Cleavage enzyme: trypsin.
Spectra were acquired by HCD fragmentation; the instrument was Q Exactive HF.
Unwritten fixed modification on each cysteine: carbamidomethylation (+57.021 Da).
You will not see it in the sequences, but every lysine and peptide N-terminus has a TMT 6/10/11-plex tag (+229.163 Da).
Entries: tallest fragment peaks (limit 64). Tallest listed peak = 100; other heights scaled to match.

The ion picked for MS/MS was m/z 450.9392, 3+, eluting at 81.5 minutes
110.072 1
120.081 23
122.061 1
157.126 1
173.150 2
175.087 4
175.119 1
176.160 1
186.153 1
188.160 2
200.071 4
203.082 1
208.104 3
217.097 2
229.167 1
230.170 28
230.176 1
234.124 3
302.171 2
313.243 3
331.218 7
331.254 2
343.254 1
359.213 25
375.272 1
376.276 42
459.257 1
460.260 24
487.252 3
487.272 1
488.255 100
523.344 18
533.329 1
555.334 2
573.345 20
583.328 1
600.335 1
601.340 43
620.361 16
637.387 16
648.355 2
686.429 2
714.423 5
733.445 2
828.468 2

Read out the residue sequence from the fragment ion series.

Precursor m/z = 450.9392, charge = 3+, neutral mass = 1349.796 Da.

The y series goes from the C-terminus, and its starting value is water plus a proton (19.018):
y1 376.276: +357.258 = K(+229.16)
y2 523.344: +147.068 = F
y3 637.387: +114.043 = N
What is left from the last y ion to MH+: 713.42 = a gap, not read here

b fragments, read from the N-terminus, starting with one proton (1.007):
b1 359.213: +358.206 = E with the terminal +229.16
b2 488.255: +129.042 = E
b3 601.340: +113.085 = L/I
b4 714.423: +113.083 = L/I
b5 828.468: +114.045 = N
Delta mass, final b ion to full peptide (MH+ minus water): 504.32 = maybe F + K(+229.16); order not shown

Peptide matched to the spectrum: EELINFK, computed mass 1349.796 Da. Caveat: nothing in these steps tells L from I.

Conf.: 99%
Marked peaks: 120.081 (immonium F); 230.170 (whole tag); 331.218 (a1); 359.213 (b1); 376.276 (y1); 460.260 (a2); 488.255 (b2); 523.344 (y2); 573.345 (a3); 583.328 (b3-H2O); 601.340 (b3); 620.361 (y3-NH3); 637.387 (y3); 686.429 (a4); 714.423 (b4); 733.445 (y4-NH3); 828.468 (b5)